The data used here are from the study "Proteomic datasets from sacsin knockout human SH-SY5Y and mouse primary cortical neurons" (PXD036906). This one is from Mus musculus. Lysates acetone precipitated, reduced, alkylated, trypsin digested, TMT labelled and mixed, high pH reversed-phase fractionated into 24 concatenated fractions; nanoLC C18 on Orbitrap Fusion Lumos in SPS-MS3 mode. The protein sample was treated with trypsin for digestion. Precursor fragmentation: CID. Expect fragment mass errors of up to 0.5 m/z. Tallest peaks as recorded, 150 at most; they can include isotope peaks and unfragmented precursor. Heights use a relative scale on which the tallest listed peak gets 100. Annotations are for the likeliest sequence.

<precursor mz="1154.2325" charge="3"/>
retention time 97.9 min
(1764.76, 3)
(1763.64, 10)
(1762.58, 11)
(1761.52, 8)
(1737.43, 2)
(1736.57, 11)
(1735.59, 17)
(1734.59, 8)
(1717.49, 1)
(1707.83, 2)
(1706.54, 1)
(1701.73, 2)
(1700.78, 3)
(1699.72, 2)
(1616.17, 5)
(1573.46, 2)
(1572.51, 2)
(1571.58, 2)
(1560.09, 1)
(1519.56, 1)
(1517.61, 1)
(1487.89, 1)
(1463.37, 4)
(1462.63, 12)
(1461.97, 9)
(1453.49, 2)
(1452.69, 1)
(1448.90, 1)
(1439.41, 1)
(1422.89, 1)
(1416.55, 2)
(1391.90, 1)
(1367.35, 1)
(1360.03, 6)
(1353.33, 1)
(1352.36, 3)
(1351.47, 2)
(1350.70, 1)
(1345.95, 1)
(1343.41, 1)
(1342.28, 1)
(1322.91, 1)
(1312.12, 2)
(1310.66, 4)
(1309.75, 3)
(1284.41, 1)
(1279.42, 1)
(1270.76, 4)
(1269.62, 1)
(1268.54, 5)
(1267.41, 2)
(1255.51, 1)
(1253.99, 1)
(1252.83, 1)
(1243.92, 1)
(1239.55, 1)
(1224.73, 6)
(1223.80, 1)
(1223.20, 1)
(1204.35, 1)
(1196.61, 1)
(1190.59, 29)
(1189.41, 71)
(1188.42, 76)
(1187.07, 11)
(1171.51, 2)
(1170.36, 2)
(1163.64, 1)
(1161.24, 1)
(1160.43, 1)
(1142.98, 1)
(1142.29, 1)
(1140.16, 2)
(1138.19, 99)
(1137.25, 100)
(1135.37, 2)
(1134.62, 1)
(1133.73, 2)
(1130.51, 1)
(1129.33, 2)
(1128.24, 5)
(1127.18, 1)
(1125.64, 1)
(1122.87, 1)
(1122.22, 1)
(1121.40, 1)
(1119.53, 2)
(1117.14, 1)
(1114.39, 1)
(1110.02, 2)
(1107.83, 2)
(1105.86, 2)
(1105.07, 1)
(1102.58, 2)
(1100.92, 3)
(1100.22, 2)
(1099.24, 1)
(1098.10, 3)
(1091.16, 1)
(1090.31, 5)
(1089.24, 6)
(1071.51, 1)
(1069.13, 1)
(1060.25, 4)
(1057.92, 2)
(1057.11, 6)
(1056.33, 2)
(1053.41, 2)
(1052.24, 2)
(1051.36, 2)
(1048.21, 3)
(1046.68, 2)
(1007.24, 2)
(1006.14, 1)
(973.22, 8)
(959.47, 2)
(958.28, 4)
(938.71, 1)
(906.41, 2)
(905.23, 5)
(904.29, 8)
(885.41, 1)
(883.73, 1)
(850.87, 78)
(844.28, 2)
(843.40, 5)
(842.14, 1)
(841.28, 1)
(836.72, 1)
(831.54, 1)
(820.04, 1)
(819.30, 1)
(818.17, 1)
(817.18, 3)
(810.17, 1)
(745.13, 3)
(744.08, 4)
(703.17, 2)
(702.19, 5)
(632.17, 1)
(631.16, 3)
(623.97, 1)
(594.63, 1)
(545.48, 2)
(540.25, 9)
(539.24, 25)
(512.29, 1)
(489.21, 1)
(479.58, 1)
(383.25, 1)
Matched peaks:
539.24 y5
702.19 y6 +Y
817.18 y7 +D
904.29 y8 +S
1761.52 y15
1137.25 y18^2 +PGK(tmt)
1187.07 y19^2 +V
1309.75 y21^2 +DM
1572.51 y27^2
631.16 b5
744.08 b6 +I
843.40 b7 +V
958.28 b8 +D
1089.24 b9 +M
1188.42 b10 +V
1699.72 b13 +PGK(tmt)
850.87 b13^2
1461.97 b23^2
540.25 y5 iso1
632.17 b5 iso1
703.17 y6 iso1
818.17 y7 iso1
844.28 b7 iso1
905.23 y8 iso1
959.47 b8 iso1
1090.31 b9 iso1
1189.41 b10 iso1
Plausible peptides:
* (tmt)-SGDAAIVDMVPGK(tmt)PM(ox)C(triox)VESFSDYPPLGR: 85%
* other: 15%
Modifications: a TMT 6/10/11-plex tag on the N-terminus, a TMT 6/10/11-plex tag on K13, oxidation on M15 and trioxidation on C16
Monoisotopic mass: 3459.6766 Da
Precursor mass error: -0.3 ppm
Backbone bonds with an ion: 12 of 27
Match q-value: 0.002
Source protein: Elongation factor 1-alpha 1 (Eef1a1, P10126)
Location: 396-423
Protein's organism: Mus musculus
Precursor neutral mass: 3459.676 Da